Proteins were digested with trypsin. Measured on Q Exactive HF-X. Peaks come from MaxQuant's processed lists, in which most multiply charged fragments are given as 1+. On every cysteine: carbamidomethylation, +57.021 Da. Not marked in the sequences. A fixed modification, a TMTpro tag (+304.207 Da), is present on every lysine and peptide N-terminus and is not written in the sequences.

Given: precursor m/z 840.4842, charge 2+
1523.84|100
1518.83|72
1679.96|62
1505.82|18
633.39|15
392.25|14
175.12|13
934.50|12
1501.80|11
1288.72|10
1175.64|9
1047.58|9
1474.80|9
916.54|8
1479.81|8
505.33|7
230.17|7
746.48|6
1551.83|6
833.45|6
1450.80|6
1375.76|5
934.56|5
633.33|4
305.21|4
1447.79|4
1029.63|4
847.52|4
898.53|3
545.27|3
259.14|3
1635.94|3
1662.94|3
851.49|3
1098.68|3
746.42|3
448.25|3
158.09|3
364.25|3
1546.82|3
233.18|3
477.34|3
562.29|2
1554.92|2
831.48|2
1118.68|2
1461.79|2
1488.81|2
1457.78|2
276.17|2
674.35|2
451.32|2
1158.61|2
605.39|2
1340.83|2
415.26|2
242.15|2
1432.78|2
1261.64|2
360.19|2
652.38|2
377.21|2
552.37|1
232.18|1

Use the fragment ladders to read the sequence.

The precursor ion at m/z 840.4842 carries charge 2+, so its neutral mass is 1678.954 Da.

y series, reading in from the C-terminus, initial value water plus a proton (19.018):
y1 175.12: +156.10 = R
y2 276.17: +101.05 = T
y3 377.21: +101.04 = T
y4 448.25: +71.04 = A
y5 562.29: +114.04 = N
y6 633.33: +71.04 = A
y7 746.42: +113.09 = L/I
y8 833.45: +87.03 = S
y9 934.50: +101.05 = T
y10 1047.58: +113.08 = L/I
y11 1175.64: +128.06 = Q
y12 1288.72: +113.08 = L/I
The gap from the last y ion to the whole peptide (MH+) is 391.24, which corresponds to S with the terminal +304.21

Here is the b series, read from the N-terminus and starting from a proton (1.007):
b1 392.25: +391.24 = S with the terminal +304.21
b2 505.33: +113.08 = L/I
b3 633.39: +128.06 = Q
b4 746.48: +113.09 = L/I
b5 847.52: +101.04 = T
b6 934.56: +87.04 = S
b8 1118.68: +184.12 = possibly A + L/I

SLQITSIANATTR is the matched peptide, and its calculated mass is 1678.954 Da. These steps cannot tell L from I.

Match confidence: almost certain, 99%
Fragment matches:
ion	m/z
y1	175.12
y2	276.17
y3	377.21
y4	448.25
y5	562.29
y6	633.33
y7	746.42
y8	833.45
y9	934.50
y10	1047.58
y11	1175.64
y12	1288.72
b1	392.25
b2	505.33
b3	633.39
b4	746.48
b5	847.52
b6	934.56
b8	1118.68
y1-17	158.09
y2-17	259.14
y3-17	360.19
y5-17	545.27
y11-17	1158.61
b6-18	916.54
b7-18	1029.63
a1	364.25
a2	477.34
a3	605.39
prec-18^2	831.48
prec	1679.96
intact tag	305.21